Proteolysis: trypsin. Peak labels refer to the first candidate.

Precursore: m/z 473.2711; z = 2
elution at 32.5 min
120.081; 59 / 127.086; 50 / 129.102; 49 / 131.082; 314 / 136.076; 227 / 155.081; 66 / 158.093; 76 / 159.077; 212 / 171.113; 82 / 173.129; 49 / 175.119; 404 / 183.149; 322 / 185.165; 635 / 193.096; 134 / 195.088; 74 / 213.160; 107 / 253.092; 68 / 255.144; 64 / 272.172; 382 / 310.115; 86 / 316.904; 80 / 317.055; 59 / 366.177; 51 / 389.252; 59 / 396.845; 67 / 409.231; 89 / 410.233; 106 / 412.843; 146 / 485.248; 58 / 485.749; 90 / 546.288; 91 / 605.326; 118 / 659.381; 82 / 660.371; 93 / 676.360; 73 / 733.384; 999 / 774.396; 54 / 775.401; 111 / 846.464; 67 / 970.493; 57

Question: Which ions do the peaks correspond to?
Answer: 175.119 y1, 389.252 y3, 605.326 y5, 676.360 y6, 733.384 y7, 846.464 y8, 213.160 b2, 158.093 y1-NH3, 185.165 a2, 131.082 internal-AS-CO, 159.077 internal-AS, 171.113 internal-IG

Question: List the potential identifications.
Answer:
1. VIGASETIR 99%